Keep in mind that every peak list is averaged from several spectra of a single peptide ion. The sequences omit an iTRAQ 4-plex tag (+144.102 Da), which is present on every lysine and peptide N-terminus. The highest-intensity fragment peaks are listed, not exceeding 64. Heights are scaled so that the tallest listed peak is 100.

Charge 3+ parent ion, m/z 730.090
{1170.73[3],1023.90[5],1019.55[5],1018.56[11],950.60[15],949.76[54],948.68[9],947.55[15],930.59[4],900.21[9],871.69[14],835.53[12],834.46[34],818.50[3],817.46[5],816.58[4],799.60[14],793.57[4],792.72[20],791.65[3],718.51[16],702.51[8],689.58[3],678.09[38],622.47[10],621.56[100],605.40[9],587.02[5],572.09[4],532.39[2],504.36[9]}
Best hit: KDSPLDIIAINDTGGVK
ID confidence: 0.80
Lower-ranked matches: KDSPLDVVVINDTGGVK, probability 0.15
Marked peaks (top candidate): 504.36 [y(4)], 605.40 [y(5)], 834.46 [y(7)], 947.55 [y(8)], 1018.56 [y(9)], 532.39 [b(2)], 1170.73 [b(8)], 621.56 [b(9)(2+)], 678.09 [b(10)(2+)], 792.72 [b(12)(2+)], 871.69 [b(14)(2+)], 900.21 [b(15)(2+)], 949.76 [b(16)(2+)], 702.51 [y(6)-18], 816.58 [y(7)-18], 817.46 [y(7)-17], 930.59 [y(8)-17], 818.50 [y(7)-17 13C], 835.53 [y(7) 13C], 948.68 [y(8) 13C], 1019.55 [y(9) 13C]

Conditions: The biological source of the sample is Arabidopsis thaliana. Fragmentation was done with CID. The fragment scans are low resolution (about ±0.5 m/z).